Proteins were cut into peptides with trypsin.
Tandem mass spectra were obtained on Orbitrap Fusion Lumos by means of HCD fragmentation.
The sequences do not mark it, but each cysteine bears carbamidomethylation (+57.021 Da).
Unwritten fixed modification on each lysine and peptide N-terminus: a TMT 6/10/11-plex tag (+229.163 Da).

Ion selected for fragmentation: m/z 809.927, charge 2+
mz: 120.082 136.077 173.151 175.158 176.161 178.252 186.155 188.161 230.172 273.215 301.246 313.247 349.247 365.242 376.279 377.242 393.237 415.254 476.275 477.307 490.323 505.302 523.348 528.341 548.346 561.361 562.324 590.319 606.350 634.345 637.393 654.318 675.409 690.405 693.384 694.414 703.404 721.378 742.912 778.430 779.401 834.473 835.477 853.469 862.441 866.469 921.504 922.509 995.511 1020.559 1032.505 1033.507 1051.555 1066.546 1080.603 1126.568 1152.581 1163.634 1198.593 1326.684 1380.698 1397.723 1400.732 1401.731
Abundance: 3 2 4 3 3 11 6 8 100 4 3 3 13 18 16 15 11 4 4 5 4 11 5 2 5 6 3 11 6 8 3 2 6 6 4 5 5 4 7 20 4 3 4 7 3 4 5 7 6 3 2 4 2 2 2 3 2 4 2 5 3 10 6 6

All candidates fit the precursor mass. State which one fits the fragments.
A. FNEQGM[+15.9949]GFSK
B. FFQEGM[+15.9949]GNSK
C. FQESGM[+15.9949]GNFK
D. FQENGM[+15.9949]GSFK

C, namely FQESGM[+15.9949]GNFK. Ion matches (b and y): 2 for A, 2 for B, 8 for C and 5 for D.

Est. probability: 99%
Matched peaks: 230.172 (cleaved tag), 376.279 (y1+), 377.242 (b1+), 349.247 (a1+), 505.302 (b2+), 634.345 (b3+), 606.350 (a3+), 694.414 (y4+), 523.348 (y2+), 921.504 (y7-CH4SO+), 477.307 (a2+), 693.384 (a4+), 721.378 (b4+), 637.393 (y3+), 834.473 (y6-CH4SO+), 120.082 (immonium F), 1032.505 (b8-CH4SO+)